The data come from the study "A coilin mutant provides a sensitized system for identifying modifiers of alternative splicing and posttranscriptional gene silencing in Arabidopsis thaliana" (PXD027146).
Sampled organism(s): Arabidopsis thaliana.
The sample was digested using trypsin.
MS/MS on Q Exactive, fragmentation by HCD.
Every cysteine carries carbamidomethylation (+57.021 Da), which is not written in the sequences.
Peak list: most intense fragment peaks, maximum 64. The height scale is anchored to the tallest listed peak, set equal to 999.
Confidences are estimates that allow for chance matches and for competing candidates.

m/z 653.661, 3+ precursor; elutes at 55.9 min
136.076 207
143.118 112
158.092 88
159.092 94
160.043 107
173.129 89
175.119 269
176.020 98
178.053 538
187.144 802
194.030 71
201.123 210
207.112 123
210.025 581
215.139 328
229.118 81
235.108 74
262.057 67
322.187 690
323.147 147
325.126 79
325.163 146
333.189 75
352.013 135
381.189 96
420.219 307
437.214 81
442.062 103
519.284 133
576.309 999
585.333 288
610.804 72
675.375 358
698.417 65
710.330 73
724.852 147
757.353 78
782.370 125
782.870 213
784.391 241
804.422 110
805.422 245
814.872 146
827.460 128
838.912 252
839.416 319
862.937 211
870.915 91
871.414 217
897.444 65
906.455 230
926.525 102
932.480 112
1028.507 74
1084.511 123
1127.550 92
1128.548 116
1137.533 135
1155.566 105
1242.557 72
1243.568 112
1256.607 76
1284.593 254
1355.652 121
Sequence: FSDGFRFGLGAEVGVSTGR
How sure: 99%
Other contenders: none found
Modified residues: none; Chemical formula: C87H131N25O27; Theoretical neutral mass: 1957.9646 Da; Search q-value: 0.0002; Observed mass: 1957.961 Da
Fragment matches: {"158.092": "y1-17", "175.119": "y1", "207.112": "a2", "235.108": "b2", "333.189": "y3", "420.219": "y4", "519.284": "y5", "576.309": "y6", "675.375": "y7", "710.330": "b6", "804.422": "y8", "805.422": "y16(2+)", "862.937": "y17(2+)", "897.444": "y18-18(2+)", "906.455": "y18(2+)", "932.480": "y10", "1084.511": "b10", "1137.533": "b11-18", "1155.566": "b11", "1256.607": "a12", "1284.593": "b12"}